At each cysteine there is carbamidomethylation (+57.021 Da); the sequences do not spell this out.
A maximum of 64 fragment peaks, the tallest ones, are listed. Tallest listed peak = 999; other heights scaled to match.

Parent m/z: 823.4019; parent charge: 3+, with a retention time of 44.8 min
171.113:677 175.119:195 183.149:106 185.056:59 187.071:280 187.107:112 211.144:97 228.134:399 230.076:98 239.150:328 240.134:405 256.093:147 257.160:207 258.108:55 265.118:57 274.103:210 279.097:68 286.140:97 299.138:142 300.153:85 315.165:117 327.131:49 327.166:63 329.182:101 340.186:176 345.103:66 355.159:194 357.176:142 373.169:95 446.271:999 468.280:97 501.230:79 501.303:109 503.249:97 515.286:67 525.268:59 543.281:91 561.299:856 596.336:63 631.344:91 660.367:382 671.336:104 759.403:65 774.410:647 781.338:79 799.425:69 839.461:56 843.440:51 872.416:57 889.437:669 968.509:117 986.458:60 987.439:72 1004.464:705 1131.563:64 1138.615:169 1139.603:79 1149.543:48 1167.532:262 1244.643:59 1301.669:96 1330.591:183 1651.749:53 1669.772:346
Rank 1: AVGESVQKPLEYYDN[Deamidated]NVN[Deamidated]GTLR
Confidence: 90%
Close rivals: AVGESVQKPLEYYDNN[Deamidated]VN[Deamidated]GTLR (prob. 5%)
Localization is not certain.
Mods: deamidation on N15 and deamidation on N18
Formula: C107H166N28O39
Theoretical neutral mass: 2467.1867 Da
Explained intensity: 83%
Cleavages seen: 15 of 21
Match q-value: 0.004
Precursor neutral mass: 2467.184 Da
Peaks accounted for (top candidate): 175.119 = y1 +R, 446.271 = y4 +GTL, 561.299 = y5 +N[Deamidated], 660.367 = y6 +V, 774.410 = y7 +N, 889.437 = y8 +N[Deamidated], 1004.464 = y9 +D, 1167.532 = y10 +Y, 1330.591 = y11 +Y, 1669.772 = y14 +PLE, 1149.543 = y20++, 171.113 = b2 +AV, 228.134 = b3 +G, 357.176 = b4 +E, 543.281 = b6 +SV, 671.336 = b7 +Q, 799.425 = b8 +K, 1138.615 = b11 +PLE, 1301.669 = b12 +Y, 872.416 = y8-NH3, 986.458 = y9-H2O, 987.439 = y9-NH3, 1651.749 = y14-H2O, 525.268 = b6-H2O, 329.182 = a4, 515.286 = a6, 183.149 = internal PL-CO, 187.071 = internal GE, 187.107 = internal SV, 211.144 = internal PL, 230.076 = internal N[Deamidated]N, 256.093 = internal GES-H2O, 257.160 = internal QK, 274.103 = internal GES, 279.097 = internal YD, 286.140 = internal VGE, 299.138 = internal YY-CO, 315.165 = internal SVQ, 327.131 = internal YY, 340.186 = internal PLE, 345.103 = internal DN[Deamidated]N, 373.169 = internal VGES, 468.280 = internal KPLE, 503.249 = internal PLEY, 781.338 = internal PLEYYD

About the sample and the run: The origin of the sample is Escherichia coli. The sample: run type: fraction series; material: cells; pool: peptides of all growth temperatures (37°C and 42°C); extract: high pH reversed-phase peptide fraction. The digesting enzyme was trypsin. Data acquired on Q Exactive.